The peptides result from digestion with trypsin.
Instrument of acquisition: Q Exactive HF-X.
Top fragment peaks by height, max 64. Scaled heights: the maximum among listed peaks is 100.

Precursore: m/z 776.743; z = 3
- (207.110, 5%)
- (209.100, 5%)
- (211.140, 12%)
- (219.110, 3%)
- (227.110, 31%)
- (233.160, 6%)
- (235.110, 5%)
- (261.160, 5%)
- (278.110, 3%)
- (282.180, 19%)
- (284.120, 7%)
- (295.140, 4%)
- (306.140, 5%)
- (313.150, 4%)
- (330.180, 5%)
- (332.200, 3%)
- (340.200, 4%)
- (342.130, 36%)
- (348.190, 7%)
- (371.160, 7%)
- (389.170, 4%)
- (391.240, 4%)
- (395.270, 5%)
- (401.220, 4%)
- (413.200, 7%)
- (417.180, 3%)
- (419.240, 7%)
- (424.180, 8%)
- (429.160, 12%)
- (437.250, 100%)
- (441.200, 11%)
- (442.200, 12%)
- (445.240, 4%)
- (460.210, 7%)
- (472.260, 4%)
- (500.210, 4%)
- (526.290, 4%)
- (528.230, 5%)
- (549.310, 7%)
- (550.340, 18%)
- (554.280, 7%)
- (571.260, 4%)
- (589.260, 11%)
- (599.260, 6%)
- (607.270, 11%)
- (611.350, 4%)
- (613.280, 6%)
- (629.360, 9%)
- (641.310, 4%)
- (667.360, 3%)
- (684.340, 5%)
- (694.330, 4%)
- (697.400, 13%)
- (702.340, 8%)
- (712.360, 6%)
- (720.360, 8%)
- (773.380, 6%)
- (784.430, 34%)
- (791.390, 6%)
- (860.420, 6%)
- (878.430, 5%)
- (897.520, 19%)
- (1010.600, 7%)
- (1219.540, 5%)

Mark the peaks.
y(2) 227.110; internal FI 261.160; internal PLA 282.180; b(3)-H2O 284.120; internal ISF-H2O 330.180; y(3) 340.200; internal PED 342.130; internal ISF 348.190; b(4)-H2O 371.160; b(4) 389.170; y(4)-H2O 419.240; internal SPED 429.160; y(4) 437.250; internal PEDV 441.200; b(5)-H2O 442.200; b(5) 460.210; y(5) 550.340; internal PEDVL 554.280; b(6)-H2O 589.260; b(6) 607.270; y(6) 697.400; b(7)-H2O 702.340; b(7) 720.360; b(8)-H2O 773.380; y(7) 784.430; b(8) 791.390; b(9)-H2O 860.420; b(9) 878.430; y(8) 897.520; y(9) 1010.600; b(12) 1219.540

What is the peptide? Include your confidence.
1. ATESAFIASPEDVLISFLPLAH	almost certain, 99%

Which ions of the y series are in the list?
y2, y3, y4, y5, y6, y7, y8 and y9.